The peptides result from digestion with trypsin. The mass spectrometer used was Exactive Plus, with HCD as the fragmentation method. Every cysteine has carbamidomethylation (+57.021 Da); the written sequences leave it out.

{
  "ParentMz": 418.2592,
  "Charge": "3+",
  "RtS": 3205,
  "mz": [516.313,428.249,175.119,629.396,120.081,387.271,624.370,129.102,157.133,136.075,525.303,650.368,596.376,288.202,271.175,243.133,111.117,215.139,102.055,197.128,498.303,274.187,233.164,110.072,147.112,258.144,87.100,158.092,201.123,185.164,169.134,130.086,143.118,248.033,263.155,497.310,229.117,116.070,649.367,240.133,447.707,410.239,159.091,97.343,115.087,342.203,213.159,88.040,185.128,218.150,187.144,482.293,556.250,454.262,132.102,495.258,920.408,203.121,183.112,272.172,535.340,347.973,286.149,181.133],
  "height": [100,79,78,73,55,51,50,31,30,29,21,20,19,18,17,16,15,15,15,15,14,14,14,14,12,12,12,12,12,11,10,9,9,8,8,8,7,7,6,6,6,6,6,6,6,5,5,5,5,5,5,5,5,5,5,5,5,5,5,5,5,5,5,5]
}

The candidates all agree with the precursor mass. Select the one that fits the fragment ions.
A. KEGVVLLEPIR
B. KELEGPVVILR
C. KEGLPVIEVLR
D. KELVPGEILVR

Option C. Matched b and y ions stand at 3 for A, 3 for B, 10 for C and 6 for D.

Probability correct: 99%
Matched peaks: 175.119 is y1 | 288.202 is y2 | 387.271 is y3 | 516.313 is y4 | 629.396 is y5 | 258.144 is b2 | 428.249 is b4 | 525.303 is b5 | 263.155 is b5(2+) | 624.370 is b6 | 158.092 is y1-17 | 271.175 is y2-17 | 498.303 is y4-18 | 240.133 is b2-18 | 410.239 is b4-18 | 497.310 is a5 | 596.376 is a6 | 169.134 is int PV-28 | 185.164 is int VI-28 | 197.128 is int PV | 201.123 is int EV-28 | 213.159 is int VI | 215.139 is int IE-28 | 229.117 is int EV | 243.133 is int IE | 342.203 is int VIE | 102.055 is imm(E)